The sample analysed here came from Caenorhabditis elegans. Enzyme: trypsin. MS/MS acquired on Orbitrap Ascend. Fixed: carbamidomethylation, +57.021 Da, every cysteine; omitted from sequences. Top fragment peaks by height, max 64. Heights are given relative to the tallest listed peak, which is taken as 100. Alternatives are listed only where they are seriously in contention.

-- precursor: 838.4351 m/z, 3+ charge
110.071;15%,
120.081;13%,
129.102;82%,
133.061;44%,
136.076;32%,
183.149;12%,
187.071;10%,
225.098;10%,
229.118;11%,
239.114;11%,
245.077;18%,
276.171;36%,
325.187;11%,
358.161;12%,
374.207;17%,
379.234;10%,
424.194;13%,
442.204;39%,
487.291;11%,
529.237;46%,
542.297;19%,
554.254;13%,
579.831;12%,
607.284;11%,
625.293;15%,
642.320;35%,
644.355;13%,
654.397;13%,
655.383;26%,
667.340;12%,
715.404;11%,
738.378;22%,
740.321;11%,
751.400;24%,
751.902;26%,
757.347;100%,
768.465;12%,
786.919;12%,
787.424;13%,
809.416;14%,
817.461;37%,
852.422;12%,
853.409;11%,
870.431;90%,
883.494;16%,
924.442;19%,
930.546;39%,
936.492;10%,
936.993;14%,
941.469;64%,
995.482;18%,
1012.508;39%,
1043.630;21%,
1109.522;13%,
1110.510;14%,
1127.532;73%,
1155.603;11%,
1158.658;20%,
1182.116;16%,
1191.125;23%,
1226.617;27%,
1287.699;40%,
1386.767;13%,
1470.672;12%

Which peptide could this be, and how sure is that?
FKPAPLYILDEVDAALDLSHTAN [0.98]

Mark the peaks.
110.071 (immonium H), 120.081 (immonium F), 133.061 (y1), 136.076 (immonium Y), 187.071 (y2-NH3), 225.098 (SH internal), 229.118 (LD internal), 239.114 (HT internal), 245.077 (DE internal), 276.171 (b2), 358.161 (LDE internal), 374.207 (PLY internal), 379.234 (PAPL internal), 424.194 (y4-H2O), 442.204 (y4), 487.291 (PLYI internal), 529.237 (y5), 542.297 (PAPLY internal), 579.831 (b10^2+), 625.293 (y6-NH3), 642.320 (y6), 644.355 (b11^2+), 654.397 (b6), 655.383 (PAPLYI internal), 715.404 (PLYILD internal), 740.321 (y7-NH3), 751.400 (b13^2+), 751.902 (b13^2+ isotope), 757.347 (y7), 786.919 (b14^2+), 787.424 (b14^2+ isotope), 817.461 (b7), 852.422 (y8-H2O), 853.409 (y8-NH3), 870.431 (y8), 924.442 (y9-NH3), 930.546 (b8), 936.492 (b17^2+), 936.993 (b17^2+ isotope), 941.469 (y9), 995.482 (y10-NH3), 1012.508 (y10), 1043.630 (b9), 1109.522 (y11-H2O), 1110.510 (y11-NH3), 1127.532 (y11), 1155.603 (b21^2+), 1158.658 (b10), 1182.116 (b22-H2O^2+), 1191.125 (b22^2+), 1287.699 (b11), 1386.767 (b12), 1470.672 (y14)

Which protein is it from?
Mitotic chromosome and X-chromosome-associated protein mix-1 (mix-1, Q09591), residues 1119 to 1141.